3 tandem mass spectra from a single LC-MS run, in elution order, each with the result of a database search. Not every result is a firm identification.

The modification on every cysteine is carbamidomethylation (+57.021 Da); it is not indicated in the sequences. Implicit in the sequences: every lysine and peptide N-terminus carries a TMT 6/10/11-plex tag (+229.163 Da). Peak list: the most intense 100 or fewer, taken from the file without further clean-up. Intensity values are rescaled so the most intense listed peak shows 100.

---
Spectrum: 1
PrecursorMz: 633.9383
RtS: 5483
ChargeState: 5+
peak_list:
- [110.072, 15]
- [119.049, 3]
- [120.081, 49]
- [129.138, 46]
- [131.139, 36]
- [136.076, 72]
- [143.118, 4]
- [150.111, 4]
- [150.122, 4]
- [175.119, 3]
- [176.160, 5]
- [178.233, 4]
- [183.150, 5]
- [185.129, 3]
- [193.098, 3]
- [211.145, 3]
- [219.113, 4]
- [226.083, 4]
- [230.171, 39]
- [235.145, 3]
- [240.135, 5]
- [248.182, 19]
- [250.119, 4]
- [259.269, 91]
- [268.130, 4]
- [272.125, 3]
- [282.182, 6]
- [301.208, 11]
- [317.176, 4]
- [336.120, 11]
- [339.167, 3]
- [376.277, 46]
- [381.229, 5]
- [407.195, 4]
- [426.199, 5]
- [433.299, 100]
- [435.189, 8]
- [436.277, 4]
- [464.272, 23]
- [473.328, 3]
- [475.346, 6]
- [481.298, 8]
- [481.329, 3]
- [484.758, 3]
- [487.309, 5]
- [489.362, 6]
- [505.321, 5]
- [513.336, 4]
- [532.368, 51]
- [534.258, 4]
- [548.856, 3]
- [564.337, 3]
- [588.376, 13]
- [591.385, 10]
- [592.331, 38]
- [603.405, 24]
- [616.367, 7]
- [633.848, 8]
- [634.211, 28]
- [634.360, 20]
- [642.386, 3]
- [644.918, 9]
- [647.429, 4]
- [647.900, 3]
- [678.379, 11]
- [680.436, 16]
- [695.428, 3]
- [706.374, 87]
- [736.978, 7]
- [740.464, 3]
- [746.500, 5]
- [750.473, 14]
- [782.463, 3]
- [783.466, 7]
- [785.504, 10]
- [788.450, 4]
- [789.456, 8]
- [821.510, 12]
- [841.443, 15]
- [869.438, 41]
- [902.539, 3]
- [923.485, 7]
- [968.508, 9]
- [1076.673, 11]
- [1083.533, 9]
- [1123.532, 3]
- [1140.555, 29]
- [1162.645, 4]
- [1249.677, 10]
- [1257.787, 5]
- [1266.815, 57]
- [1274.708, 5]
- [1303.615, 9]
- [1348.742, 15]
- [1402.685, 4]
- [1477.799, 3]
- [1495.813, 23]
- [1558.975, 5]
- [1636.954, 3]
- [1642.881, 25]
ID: AYQNYVDGYVVATNPSTASIAFAVGK picked at isotope +1
Reliability: fair, 75%
Other possibilities: AYQNYVDGYVVATN[Deamidated]PSTASIAFAVGK - speculative, 25%
The extra dalton could be deamidation or an isotope peak.
Protein: Putative sporulation hydrolase CotR (cotR, O06996); Precursor neutral mass: 3164.655 Da (M+1 peak)
Peak assignments for the first candidate:
376.277 y1+
433.299 y2+
532.368 y3+
603.405 y4+
750.473 y5+
821.510 y6+
301.208 b1+
464.272 b2+
592.331 b3+
706.374 b4+
869.438 b5+
968.508 b6+
1083.533 b7+
1140.555 b8+
1303.615 b9+
1402.685 b10+
1123.532 b8-NH3+
436.277 a2+
564.337 a3+
678.379 a4+
841.443 a5+
185.129 int(IA)
219.113 int(AF)
272.125 int(VDG)
336.120 int(DGY)
435.189 int(YVDG)
120.081 immonium F
136.076 immonium Y
230.171 cleaved tag
129.138 reporter ion
131.139 reporter ion

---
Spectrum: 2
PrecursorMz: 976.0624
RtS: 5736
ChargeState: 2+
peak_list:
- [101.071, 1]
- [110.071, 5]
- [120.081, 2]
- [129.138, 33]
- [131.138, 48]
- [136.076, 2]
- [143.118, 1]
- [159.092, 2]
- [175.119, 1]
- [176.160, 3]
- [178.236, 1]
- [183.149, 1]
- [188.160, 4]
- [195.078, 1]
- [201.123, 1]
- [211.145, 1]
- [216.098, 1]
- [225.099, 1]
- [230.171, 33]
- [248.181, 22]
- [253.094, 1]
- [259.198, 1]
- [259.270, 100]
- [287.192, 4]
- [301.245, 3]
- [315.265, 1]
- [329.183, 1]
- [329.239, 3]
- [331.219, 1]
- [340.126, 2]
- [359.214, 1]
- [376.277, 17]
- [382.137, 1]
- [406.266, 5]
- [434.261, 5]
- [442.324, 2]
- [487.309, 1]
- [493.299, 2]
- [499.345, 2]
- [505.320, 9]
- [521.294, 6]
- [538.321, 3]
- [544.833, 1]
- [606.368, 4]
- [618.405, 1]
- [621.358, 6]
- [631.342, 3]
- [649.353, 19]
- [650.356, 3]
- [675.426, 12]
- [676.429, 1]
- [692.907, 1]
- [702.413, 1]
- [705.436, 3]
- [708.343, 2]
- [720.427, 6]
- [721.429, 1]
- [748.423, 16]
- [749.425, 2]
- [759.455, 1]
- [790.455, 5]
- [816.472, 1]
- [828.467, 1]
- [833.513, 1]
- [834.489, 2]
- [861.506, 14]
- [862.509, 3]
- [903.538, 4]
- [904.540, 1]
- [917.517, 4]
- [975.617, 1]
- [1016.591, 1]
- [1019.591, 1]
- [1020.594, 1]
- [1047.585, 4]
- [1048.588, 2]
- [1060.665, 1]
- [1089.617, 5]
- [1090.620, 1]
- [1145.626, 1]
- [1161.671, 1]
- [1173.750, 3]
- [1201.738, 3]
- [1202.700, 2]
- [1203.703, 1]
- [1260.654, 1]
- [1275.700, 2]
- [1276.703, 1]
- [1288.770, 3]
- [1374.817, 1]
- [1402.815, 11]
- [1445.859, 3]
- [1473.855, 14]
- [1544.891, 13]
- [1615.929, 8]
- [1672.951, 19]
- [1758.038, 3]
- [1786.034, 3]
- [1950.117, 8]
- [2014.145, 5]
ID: GFSQVLWLDGIEK picked at isotope +1
Reliability: firm, 99%
Other possibilities: none
Formula: C86[13C]8H146N18[15N]2O24; Intensity explained: 51%; Protein: Branched-chain-amino-acid aminotransferase 2 (ilvK, P39576); Precursor neutral mass: 1950.110 Da (M+1 peak); Order taken from the database: none
Peak assignments:
376.277 y1+
505.320 y2+
618.405 y3+
675.426 y4+
790.455 y5+
903.538 y6+
1089.617 y7+
1202.700 y8+
287.192 b1+
434.261 b2+
521.294 b3+
649.353 b4+
748.423 b5+
861.506 b6+
1047.585 b7+
1275.700 b9+
487.309 y2-H2O+
631.342 b4-H2O+
259.198 a1+
406.266 a2+
493.299 a3+
621.358 a4+
720.427 a5+
833.513 a6+
1019.591 a7+
1950.117 prec+
101.071 immonium Q
120.081 immonium F
159.092 immonium W
230.171 cleaved tag
129.138 reporter ion
131.138 reporter ion
650.356 b4+ 13C
676.429 y4+ 13C
721.429 a5+ 13C
749.425 b5+ 13C
862.509 b6+ 13C
904.540 y6+ 13C
1020.594 a7+ 13C
1048.588 b7+ 13C
1090.620 y7+ 13C
1203.703 y8+ 13C
1276.703 b9+ 13C

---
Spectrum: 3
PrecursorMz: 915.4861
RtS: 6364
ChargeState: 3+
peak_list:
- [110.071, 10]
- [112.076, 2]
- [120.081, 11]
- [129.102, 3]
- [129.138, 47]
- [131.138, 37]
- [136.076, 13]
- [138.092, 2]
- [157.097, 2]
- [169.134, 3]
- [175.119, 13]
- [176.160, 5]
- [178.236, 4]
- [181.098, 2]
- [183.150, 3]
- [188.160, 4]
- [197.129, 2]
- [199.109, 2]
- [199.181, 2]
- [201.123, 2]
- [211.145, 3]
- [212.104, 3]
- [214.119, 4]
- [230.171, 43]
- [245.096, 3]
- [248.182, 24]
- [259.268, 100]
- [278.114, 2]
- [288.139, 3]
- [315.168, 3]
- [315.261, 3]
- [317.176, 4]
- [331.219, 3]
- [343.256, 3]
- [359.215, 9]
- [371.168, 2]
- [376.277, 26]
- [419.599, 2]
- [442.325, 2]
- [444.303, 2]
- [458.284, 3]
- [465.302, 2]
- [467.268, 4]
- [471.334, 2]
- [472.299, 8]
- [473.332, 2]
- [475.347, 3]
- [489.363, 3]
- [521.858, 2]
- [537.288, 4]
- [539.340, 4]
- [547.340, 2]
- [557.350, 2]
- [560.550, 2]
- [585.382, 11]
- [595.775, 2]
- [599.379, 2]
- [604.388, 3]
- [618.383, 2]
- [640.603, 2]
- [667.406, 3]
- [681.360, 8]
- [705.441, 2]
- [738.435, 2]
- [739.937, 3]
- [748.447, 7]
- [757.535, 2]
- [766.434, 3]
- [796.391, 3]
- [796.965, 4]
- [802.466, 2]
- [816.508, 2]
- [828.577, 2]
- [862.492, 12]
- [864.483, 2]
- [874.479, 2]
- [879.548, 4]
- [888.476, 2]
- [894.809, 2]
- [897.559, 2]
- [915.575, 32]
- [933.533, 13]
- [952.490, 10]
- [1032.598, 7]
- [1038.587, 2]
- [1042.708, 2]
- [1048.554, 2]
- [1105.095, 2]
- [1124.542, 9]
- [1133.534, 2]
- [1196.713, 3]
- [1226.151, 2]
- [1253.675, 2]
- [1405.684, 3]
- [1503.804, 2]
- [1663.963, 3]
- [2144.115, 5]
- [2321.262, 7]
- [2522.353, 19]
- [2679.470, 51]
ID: ELLYNAVLIGLTM[Oxidation]DRDTLYER picked at isotope +1
Reliability: firm, 99%
Other possibilities: none
Formula: C119[13C]4H200N29[15N]O38S; Intensity explained: 35%; Protein: tRNA dimethylallyltransferase (miaA, O31795); Precursor neutral mass: 2743.436 Da (M+1 peak); Order taken from the database: L8-D14, T17-E20
Peak assignments:
175.119 y1+
681.360 y5+
796.391 y6+
952.490 y7+
359.215 b1+
472.299 b2+
585.382 b3+
748.447 b4+
862.492 b5+
933.533 b6+
1032.598 b7+
2321.262 y20-CH4SO+
331.219 a1+
444.303 a2+
136.076 immonium Y
230.171 cleaved tag
129.138 reporter ion
131.138 reporter ion

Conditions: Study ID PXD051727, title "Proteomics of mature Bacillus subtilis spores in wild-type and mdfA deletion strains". The biological source of the sample is Bacillus subtilis PY79. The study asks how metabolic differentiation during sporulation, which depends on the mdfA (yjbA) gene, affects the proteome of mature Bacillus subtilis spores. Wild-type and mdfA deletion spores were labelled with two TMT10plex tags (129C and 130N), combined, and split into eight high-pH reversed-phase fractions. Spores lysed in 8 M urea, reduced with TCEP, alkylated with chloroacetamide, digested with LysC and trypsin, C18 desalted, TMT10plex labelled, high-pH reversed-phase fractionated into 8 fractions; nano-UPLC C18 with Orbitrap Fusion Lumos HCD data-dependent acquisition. The sample: strain: PY79; material: mature spores; extract: high pH reversed-phase peptide fraction; fraction: 6. Protease: trypsin.